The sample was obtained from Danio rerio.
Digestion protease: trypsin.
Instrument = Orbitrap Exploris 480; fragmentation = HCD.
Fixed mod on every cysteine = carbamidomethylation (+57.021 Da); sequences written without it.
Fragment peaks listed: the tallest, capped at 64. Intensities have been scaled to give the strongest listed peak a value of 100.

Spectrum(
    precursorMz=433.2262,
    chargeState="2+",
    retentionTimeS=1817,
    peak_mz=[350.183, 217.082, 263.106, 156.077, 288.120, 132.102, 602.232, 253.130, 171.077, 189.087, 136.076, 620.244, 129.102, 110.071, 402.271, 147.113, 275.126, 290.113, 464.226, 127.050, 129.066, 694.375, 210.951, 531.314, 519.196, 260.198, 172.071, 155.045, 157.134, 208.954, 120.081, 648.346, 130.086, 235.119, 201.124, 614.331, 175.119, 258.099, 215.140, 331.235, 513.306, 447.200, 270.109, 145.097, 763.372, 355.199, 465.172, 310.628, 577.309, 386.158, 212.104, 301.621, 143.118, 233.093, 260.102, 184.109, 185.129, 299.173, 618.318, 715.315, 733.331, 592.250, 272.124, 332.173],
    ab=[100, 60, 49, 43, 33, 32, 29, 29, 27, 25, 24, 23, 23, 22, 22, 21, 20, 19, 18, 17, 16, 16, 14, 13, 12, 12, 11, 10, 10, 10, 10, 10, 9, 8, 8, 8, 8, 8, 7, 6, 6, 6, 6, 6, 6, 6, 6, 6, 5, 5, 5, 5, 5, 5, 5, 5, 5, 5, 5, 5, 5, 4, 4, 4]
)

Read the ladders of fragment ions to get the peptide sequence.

Given a precursor m/z of 433.2262 and a charge of 2+, the neutral mass equals 864.438 Da.

y ladder, read from the C-terminal end, beginning with water plus a proton (19.018):
y1 147.113: +128.095 = K
y2 260.198: +113.085 = L/I
y3 331.235: +71.037 = A
y4 402.271: +71.036 = A
y5 531.314: +129.043 = E
y6 694.375: +163.061 = Y
Delta (MH+ - last y): 171.07 = a gap, perhaps G + N

These steps get as far as [gap 171.07]YEAALK, leaving the gaps open. Each L may be isoleucine.

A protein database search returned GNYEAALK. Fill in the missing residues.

GN weighs 171.064, for the gap of 171.07.
Peptide mass: 864.434 Da (calculated).

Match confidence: near certain
Fragment assignments:
147.11 → y(1)
260.20 → y(2)
331.24 → y(3)
402.27 → y(4)
531.31 → y(5)
694.38 → y(6)
172.07 → b(2)
129.10 → y(1)-H2O
130.09 → y(1)-NH3
513.31 → y(5)-H2O
155.05 → b(2)-NH3
136.08 → imm Y